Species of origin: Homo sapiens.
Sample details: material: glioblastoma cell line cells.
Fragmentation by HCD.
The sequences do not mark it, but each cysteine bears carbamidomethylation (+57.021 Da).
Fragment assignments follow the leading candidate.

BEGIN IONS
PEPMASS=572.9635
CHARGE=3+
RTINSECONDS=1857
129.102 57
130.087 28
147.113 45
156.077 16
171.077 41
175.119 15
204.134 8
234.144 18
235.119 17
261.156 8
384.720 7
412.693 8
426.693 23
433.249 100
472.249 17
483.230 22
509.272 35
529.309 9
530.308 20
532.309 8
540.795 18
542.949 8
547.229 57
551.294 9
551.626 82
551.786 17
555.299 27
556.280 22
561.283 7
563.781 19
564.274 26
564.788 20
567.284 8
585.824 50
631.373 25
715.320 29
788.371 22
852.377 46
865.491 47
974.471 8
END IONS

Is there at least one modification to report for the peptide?
Yes: oxidation on M1.

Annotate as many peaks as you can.
129.102 [y1-H2O]; 130.087 [y1-NH3]; 147.113 [y1]; 204.134 [y2]; 235.119 [internal HP]; 261.156 [y3]; 384.720 [y8(2+)]; 426.693 [b7(2+)]; 483.230 [b4-CH4SO]; 532.309 [y6]; 547.229 [b4]; 551.626 [precursor-CH4SO(3+)]; 567.284 [precursor-NH3(3+)]; 585.824 [y12(2+)]; 631.373 [y7]; 715.320 [b6]; 852.377 [b7]; 865.491 [y9]

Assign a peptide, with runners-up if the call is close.
M[+15.9949]RQDPAHPHVVATGGK, probability 0.90

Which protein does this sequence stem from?
WD repeat-containing protein 74 (WDR74, Q6RFH5), residues 136 to 151.

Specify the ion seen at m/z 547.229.
m/z 547.229, ion b4, the first 4 residues (MRQD), charge 1+.

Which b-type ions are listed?
b4, b6 and b7.